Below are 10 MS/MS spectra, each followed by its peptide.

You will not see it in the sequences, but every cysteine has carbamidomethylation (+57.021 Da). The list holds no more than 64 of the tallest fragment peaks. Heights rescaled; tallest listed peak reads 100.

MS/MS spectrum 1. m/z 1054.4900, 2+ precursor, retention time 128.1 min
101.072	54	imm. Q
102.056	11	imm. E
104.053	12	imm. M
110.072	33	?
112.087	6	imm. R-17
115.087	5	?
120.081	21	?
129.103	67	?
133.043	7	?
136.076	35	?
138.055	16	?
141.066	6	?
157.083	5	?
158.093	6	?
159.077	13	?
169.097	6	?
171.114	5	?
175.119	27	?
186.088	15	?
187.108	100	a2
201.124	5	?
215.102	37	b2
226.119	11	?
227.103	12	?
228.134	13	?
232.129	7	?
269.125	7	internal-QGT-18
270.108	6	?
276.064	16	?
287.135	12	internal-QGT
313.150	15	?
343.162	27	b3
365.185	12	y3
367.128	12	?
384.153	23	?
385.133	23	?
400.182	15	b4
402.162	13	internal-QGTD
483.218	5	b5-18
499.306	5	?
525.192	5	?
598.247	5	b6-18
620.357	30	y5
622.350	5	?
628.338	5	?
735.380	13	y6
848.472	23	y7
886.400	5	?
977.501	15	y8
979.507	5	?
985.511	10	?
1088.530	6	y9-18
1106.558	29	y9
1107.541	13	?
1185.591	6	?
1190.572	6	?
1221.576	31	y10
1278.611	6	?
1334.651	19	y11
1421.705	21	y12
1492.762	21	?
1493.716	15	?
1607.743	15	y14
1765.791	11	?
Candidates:
1) DVQGTDASLDEELDRVKMS (0.99)
Calculated mass: 2106.9739 Da | Intensity explained: 50% | Taxon: Homo sapiens | Measured neutral mass: 2106.965 Da

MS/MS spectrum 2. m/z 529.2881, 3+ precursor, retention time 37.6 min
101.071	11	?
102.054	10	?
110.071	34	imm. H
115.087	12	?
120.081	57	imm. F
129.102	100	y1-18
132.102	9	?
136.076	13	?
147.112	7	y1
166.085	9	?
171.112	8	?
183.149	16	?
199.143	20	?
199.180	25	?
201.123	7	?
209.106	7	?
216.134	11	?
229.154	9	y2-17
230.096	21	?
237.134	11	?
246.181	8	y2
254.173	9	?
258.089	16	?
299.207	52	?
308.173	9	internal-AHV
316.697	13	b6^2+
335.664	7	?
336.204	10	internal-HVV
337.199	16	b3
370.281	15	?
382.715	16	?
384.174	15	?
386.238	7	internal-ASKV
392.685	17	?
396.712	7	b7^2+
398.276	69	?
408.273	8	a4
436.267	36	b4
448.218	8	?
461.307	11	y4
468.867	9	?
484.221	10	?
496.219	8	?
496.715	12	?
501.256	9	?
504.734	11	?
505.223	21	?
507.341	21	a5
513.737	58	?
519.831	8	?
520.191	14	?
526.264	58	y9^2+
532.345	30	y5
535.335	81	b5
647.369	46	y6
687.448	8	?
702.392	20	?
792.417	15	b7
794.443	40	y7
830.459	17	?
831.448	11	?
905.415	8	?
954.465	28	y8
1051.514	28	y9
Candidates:
1) KAHVVPCFDASKVK (0.99)
Calculated mass: 1584.8446 Da | Intensity explained: 52% | Taxon: Homo sapiens | Measured neutral mass: 1584.842 Da

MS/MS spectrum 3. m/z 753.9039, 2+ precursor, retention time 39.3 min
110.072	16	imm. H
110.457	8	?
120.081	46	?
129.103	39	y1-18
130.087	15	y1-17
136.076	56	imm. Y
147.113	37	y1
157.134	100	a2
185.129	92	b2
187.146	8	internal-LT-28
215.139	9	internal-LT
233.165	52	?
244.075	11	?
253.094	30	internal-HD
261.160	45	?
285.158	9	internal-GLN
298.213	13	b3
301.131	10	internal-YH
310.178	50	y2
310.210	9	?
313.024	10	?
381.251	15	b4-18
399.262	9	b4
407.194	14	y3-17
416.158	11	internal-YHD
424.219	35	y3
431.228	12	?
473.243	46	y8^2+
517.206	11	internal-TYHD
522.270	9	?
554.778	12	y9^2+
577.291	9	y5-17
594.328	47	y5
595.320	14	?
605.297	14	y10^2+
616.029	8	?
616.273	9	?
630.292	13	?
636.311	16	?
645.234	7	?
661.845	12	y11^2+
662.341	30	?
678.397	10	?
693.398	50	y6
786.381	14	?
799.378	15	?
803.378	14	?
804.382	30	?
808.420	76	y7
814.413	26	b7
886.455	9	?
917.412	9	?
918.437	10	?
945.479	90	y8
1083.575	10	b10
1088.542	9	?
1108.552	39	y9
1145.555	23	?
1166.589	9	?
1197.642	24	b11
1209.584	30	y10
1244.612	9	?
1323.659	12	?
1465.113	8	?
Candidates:
1) AILTYHDVGLNYK (0.99)
Calculated mass: 1505.7878 Da | Intensity explained: 69% | Taxon: Homo sapiens | Measured neutral mass: 1505.793 Da

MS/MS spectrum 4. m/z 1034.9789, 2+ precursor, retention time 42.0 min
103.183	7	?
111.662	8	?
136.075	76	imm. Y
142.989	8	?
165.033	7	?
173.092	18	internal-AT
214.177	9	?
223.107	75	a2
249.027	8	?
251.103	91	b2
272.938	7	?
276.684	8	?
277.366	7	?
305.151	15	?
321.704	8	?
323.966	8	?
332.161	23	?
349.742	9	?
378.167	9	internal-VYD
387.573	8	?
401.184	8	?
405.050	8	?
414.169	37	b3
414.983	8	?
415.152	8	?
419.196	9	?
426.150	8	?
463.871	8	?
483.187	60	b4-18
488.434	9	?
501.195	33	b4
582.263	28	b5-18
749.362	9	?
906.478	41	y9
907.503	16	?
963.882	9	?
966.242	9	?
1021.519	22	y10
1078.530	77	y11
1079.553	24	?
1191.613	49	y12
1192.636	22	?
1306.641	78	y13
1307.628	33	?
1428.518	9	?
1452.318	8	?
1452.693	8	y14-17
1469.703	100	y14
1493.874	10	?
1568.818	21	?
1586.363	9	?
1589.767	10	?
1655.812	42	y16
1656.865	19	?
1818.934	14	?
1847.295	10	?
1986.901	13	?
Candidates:
1) SYYSVYDLGN[+0.9840]NRVGFATAA (0.98)
Calculated mass: 2067.9538 Da | Intensity explained: 65% | Taxon: Homo sapiens | Measured neutral mass: 2067.943 Da

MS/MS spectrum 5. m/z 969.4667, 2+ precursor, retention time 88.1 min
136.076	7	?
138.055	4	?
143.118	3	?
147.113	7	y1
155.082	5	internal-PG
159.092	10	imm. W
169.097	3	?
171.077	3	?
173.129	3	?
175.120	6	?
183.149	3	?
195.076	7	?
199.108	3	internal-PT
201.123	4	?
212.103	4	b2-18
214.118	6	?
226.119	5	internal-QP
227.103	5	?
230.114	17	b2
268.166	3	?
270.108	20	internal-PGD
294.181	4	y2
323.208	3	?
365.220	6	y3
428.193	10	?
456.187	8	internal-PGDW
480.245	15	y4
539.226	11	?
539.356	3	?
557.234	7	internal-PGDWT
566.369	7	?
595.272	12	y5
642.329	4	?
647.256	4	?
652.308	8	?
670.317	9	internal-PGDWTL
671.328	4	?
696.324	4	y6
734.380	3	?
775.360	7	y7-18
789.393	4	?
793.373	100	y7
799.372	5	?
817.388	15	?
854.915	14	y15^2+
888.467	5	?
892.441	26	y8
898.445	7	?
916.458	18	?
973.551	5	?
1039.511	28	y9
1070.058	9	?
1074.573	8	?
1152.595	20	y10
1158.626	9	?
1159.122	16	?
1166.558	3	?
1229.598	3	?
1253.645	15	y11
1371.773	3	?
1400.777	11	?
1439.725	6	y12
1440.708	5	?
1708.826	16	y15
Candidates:
1) TQPGDWTLFVPTN[+0.9840]DAFK (0.99)
Calculated mass: 1936.9207 Da | Intensity explained: 60% | Taxon: Homo sapiens | Measured neutral mass: 1936.919 Da

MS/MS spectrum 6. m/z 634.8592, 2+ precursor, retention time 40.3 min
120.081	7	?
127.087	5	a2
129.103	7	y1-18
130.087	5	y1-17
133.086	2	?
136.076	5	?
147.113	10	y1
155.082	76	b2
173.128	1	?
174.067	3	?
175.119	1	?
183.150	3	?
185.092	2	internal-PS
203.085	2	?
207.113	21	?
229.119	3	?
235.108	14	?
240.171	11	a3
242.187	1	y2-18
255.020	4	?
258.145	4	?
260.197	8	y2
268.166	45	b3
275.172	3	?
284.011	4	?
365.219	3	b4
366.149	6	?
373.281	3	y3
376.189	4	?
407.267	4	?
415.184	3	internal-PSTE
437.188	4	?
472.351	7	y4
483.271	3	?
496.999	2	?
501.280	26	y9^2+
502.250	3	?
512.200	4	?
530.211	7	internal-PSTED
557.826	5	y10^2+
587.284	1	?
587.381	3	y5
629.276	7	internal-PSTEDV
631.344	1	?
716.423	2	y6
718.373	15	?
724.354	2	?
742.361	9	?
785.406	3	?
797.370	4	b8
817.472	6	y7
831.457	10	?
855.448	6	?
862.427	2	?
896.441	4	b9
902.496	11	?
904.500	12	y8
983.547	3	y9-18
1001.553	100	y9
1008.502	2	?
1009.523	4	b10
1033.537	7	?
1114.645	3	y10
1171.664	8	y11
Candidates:
1) PGLPSTEDVILK (0.99)
Calculated mass: 1267.7024 Da | Intensity explained: 68% | Taxon: Homo sapiens | Measured neutral mass: 1267.704 Da

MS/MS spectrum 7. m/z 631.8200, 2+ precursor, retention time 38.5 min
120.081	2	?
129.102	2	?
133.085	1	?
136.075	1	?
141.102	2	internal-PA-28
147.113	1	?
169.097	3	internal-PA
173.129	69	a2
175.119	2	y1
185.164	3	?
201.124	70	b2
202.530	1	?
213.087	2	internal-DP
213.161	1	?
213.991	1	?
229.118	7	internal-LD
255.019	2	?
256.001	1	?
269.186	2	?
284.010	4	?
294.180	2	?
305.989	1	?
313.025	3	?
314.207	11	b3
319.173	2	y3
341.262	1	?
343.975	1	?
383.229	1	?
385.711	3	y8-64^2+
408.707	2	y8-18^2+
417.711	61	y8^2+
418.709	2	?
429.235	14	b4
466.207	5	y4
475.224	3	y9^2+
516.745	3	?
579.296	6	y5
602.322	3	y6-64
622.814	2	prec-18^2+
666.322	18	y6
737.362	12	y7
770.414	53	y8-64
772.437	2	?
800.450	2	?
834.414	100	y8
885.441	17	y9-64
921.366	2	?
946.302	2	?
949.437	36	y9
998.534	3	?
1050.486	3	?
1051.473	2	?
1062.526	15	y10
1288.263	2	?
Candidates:
1) SLLDPASIM[+15.9949]SGR (0.90)
Calculated mass: 1261.6336 Da | Intensity explained: 90% | Taxon: Homo sapiens | Measured neutral mass: 1261.625 Da

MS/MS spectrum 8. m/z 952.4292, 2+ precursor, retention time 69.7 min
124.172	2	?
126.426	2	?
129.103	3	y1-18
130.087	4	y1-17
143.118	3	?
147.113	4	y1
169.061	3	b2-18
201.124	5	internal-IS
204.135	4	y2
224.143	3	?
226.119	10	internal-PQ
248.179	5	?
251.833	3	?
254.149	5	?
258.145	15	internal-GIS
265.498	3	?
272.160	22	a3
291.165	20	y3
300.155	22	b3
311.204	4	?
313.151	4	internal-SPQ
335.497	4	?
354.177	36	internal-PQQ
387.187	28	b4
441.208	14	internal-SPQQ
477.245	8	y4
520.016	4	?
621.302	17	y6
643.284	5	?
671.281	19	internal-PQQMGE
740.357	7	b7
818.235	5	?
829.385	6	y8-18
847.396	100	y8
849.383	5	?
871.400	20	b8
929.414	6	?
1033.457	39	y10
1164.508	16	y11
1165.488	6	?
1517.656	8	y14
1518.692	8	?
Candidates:
1) [+42.0106]-SGISPQQMGEPEGSWSGK (0.99)
Calculated mass: 1902.8418 Da | Intensity explained: 85% | Measured neutral mass: 1902.844 Da

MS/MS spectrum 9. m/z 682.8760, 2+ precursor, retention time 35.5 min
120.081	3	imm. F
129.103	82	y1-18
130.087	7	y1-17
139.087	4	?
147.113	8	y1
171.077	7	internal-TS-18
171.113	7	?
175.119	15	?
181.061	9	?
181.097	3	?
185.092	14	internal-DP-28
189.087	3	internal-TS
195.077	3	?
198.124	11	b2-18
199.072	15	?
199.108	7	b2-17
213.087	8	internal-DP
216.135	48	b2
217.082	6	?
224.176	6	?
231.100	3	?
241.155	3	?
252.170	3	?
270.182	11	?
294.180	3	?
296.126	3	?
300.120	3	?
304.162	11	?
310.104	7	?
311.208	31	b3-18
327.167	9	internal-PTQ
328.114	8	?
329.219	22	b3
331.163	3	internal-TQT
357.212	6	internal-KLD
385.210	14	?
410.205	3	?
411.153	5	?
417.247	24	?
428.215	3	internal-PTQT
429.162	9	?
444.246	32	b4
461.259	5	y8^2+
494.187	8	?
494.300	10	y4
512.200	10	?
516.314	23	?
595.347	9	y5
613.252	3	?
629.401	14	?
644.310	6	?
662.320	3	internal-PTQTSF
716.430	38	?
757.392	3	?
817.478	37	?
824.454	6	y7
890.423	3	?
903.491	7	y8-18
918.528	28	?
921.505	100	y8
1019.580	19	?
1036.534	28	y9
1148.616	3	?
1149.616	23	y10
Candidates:
1) SKLDPTQTSFLK (0.99)
Calculated mass: 1363.7347 Da | Intensity explained: 57% | Taxon: Homo sapiens | Measured neutral mass: 1363.737 Da

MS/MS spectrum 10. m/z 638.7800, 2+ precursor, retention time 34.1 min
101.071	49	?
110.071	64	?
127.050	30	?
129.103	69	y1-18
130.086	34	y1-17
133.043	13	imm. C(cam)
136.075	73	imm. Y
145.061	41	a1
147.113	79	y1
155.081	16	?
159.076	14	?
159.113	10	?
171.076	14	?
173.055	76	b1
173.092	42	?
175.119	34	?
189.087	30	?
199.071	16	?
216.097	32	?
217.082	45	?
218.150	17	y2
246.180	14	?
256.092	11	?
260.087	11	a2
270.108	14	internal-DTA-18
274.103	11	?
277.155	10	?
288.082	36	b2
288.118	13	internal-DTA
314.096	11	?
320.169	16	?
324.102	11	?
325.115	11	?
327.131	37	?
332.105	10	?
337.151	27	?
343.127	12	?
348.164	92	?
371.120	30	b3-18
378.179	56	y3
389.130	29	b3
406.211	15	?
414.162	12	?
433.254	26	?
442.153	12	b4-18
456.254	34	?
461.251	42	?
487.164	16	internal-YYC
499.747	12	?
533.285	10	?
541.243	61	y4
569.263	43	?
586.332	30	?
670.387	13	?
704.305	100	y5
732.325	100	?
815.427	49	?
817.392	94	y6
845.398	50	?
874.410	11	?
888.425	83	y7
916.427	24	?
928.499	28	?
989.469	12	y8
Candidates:
1) [+43.0058]-EDTALYYCAK (0.99)
Calculated mass: 1275.5442 Da | Intensity explained: 45% | Measured neutral mass: 1275.545 Da

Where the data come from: The specimen is from Homo sapiens. Tandem mass spectra were obtained by HCD.